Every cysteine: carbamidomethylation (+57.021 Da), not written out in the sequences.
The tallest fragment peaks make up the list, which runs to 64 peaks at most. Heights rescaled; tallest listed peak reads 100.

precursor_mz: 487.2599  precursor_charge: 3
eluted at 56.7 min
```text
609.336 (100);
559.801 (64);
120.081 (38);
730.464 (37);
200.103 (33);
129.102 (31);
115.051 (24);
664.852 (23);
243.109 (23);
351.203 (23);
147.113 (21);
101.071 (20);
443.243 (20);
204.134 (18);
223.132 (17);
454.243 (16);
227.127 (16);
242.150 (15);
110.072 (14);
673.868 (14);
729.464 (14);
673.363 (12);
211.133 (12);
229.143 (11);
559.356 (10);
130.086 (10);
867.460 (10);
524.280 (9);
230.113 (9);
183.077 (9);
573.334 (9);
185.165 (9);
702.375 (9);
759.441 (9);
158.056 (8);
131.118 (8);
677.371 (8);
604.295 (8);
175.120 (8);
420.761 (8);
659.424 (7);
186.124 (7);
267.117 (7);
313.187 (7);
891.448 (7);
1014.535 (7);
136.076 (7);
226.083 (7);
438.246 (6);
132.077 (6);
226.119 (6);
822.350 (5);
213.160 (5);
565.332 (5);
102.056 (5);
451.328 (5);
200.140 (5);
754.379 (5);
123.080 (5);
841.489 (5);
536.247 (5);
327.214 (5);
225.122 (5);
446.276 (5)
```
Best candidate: (+43.01)-AQVARPGGDTIFGK
Assignment confidence: 99%
Alternatives: none in contention
Molecular formula: C63H102N20O20 | Monoisotopic mass: 1458.7579 Da | Cleavages seen: 8 of 13 | Observed mass: 1458.758 Da
Peak identities: 101.071 imm(Q), 115.051 b1, 120.081 imm(F), 129.102 y1-18, 130.086 y1-17, 147.113 y1, 186.124 y2-18, 204.134 y2, 226.083 b2-17, 243.109 b2, 327.214 internal-VAR, 351.203 y3, 446.276 y4-18, 524.280 y10(2+), 559.801 y11(2+), 565.332 y5, 609.336 y12(2+), 664.852 y13-17(2+), 673.363 y13(2+), 673.868 y13(2+) 13C

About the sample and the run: Species: Homo sapiens. The sample: strain: U2OS; treatment: hydroxyurea; time: 24 h; extract: His10-SUMO-2 conjugate purification (denaturing). Proteins were subjected to digestion with trypsin. Ion dissociation was performed by HCD.